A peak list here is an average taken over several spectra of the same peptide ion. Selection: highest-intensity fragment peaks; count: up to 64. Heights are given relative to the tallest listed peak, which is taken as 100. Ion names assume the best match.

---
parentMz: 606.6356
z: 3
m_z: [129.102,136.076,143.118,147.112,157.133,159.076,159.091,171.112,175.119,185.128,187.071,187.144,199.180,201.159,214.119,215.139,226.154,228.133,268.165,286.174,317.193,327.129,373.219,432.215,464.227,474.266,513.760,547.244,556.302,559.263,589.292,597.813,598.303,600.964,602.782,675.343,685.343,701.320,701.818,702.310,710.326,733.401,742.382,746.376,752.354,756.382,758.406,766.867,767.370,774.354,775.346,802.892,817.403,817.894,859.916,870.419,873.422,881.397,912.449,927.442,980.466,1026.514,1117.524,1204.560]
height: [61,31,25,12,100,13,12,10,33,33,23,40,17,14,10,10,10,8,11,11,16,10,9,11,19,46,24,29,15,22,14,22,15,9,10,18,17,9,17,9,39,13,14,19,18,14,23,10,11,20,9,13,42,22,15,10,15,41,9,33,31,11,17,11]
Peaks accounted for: 175.12 (y(1) +R) | 317.19 (y(3) +AA) | 432.22 (y(4) +D) | 547.24 (y(5) +D) | 675.34 (y(6) +K) | 746.38 (y(7) +A) | 817.40 (y(8) +A) | 767.37 (y(14)++) | 802.89 (y(15)++ +A) | 859.92 (y(16)++ +N) | 214.12 (b(2) +VN) | 774.35 (b(7)) | 873.42 (b(8) +V) | 464.23 (y(9)-H2O++) | 1026.51 (y(10)-H2O) | 513.76 (y(10)-H2O++) | 600.96 (prec-NH3+++) | 775.35 (b(7) isotope)
Suggested sequence: VNAMRSDVQAAKDDAAR
Chance of being right: 99%
Mods: none; Calculated monoisotopic mass: 1816.8850 Da; Protein match: Major outer membrane lipoprotein Lpp (lpp, P69776); Protein's organism: Escherichia coli; Residues whose order the peaks leave open: M4-D7

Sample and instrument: The material is from Escherichia coli. Fragmentation method: HCD.